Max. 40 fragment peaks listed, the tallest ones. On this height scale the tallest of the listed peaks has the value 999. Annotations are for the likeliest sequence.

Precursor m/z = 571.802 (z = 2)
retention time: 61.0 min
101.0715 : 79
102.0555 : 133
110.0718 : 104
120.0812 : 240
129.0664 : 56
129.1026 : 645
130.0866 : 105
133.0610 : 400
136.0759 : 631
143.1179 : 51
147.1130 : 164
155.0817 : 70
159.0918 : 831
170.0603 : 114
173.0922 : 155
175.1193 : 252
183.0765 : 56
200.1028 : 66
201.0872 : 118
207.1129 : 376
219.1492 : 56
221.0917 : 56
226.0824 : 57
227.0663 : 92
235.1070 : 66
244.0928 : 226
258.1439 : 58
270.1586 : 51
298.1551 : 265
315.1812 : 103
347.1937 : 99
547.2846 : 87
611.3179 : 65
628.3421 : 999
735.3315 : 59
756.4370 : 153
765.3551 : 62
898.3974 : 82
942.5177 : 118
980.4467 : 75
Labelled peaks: {"102.0555": "imm(E)", "159.0918": "imm(W)", "173.0922": "a(2)+", "175.1193": "y(1)+", "183.0765": "b(2)-H2O+", "201.0872": "b(2)+", "611.3179": "y(5)-NH3+", "628.3421": "y(5)+", "756.4370": "y(6)+", "942.5177": "y(7)+"}
Rank 1: AEWKPLNER
Assignment confidence: 99%
Other contenders: none in contention
Mods: none
Molecular formula: C51H79N15O15
Source protein: Protein translocase subunit SecA (secA, Q7WFT1)
Protein positions: 546-554
Residues the ladder does not order: A1-E2, P5-E8

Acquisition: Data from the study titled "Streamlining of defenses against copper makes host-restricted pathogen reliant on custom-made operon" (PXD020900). The sample analysed here came from Bordetella bronchiseptica. The proteins underwent trypsin digestion. Data acquired on Q Exactive.